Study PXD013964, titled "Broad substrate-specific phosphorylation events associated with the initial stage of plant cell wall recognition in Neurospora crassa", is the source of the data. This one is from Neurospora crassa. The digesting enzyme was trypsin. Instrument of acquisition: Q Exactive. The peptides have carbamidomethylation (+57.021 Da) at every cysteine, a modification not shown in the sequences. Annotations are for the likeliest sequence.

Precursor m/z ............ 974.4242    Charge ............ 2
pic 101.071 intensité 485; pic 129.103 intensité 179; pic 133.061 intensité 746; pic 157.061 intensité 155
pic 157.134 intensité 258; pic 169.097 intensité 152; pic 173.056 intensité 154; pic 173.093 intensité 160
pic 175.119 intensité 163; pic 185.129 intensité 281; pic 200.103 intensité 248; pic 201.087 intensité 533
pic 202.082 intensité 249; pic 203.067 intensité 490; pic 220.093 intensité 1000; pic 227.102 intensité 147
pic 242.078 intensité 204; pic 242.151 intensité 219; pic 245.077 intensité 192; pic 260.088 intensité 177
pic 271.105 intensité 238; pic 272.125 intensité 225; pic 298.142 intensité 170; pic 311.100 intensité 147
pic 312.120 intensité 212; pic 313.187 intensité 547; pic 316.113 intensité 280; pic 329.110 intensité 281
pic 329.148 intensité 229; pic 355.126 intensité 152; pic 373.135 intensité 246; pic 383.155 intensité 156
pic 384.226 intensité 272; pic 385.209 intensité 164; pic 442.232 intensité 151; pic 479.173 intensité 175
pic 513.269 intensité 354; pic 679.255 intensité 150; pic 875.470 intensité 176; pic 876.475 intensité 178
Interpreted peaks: 133.061 y1+ +N, 220.093 y2+ +S, 479.173 y5+ +DGS, 679.255 y7+ +AE, 185.129 b2+ +AL, 313.187 b3+ +Q, 384.226 b4+ +A, 513.269 b5+ +E, 202.082 y2-H2O+, 203.067 y2-NH3+, 157.134 a2+, 173.056 int. GD, 173.093 int. AE-CO, 200.103 int. QA, 201.087 int. AE, 242.078 int. DGS-H2O, 242.151 int. LQ, 245.077 int. DE, 260.088 int. DGS, 272.125 int. DGV, 316.113 int. DEA, 329.148 int. QAE, 373.135 int. GDEA, 442.232 int. LQAE, 101.071 imm Q
Possible peptides:
#1 ALQAELGDEADGVAEDGSSN, probability 90%
Elemental formula: C77H122N22O37; Mass error: -0.1 ppm; Share of listed intensity explained: 75%; Bond coverage: 8 of 19; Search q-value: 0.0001; Precursor neutral mass: 1946.834 Da